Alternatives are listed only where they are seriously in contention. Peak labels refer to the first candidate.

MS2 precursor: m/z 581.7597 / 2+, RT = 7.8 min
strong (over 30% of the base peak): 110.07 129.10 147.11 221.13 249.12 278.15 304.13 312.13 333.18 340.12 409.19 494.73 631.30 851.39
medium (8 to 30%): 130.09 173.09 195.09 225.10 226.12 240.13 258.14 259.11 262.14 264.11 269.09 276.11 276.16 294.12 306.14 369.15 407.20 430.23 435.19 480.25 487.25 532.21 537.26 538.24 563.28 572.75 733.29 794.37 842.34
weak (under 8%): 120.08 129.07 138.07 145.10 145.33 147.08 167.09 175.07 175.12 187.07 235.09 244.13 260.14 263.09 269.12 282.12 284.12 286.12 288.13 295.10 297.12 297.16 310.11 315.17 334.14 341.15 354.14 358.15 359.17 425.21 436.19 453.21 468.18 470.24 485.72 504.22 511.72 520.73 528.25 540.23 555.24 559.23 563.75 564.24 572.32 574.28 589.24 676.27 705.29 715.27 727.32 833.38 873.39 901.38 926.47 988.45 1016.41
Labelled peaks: 147.11 -> y1 +K; 262.14 -> y2 +D; 333.18 -> y3 +A; 430.23 -> y4 +P; 487.25 -> y5 +G; 574.28 -> y6 +S; 631.30 -> y7 +G; 794.37 -> y8 +Y; 851.39 -> y9 +G; 988.45 -> y10 +H; 494.73 -> y10^2+; 538.24 -> y11^2+ +S; 175.07 -> b2 +SS; 312.13 -> b3 +H; 369.15 -> b4 +G; 532.21 -> b5 +Y; 589.24 -> b6 +G; 676.27 -> b7 +S; 733.29 -> b8 +G; 901.38 -> b10 +PA; 1016.41 -> b11 +D; 129.10 -> y1-H2O; 130.09 -> y1-NH3; 244.13 -> y2-H2O; 315.17 -> y3-H2O; 833.38 -> y9-H2O; 485.72 -> y10-H2O^2+; 294.12 -> b3-H2O; 715.27 -> b8-H2O; 147.08 -> a2; 504.22 -> a5; 873.39 -> a10; 572.75 -> p-H2O^2+; 167.09 -> int. HG-CO; 187.07 -> int. AD; 195.09 -> int. HG; 225.10 -> int. SH; 226.12 -> int. GPA; 264.11 -> int. SHG-H2O; 282.12 -> int. SHG; 284.12 -> int. PAD; 341.15 -> int. GPAD; 358.15 -> int. HGY; 110.07 -> immonium H
First choice: SSHGYGSGPADK
How sure: firm, 99%
Chemical formula: C48H71N15O19
Precursor mass error: -0.2 ppm
Protein's organism: Phaffia rhodozyma
Neutral mass: 1161.505 Da
Order not fixed by the main ion series: none

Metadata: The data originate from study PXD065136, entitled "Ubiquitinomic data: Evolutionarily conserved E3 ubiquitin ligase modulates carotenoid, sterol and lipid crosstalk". The sample was taken from Phaffia rhodozyma. Sample details: strain: CBS 6938; material: cells; time: 12 h culture; extract: K-ε-GG ubiquitin remnant peptide enrichment. Proteins were subjected to digestion with trypsin. Instrument: Q Exactive HF-X; fragmentation: HCD.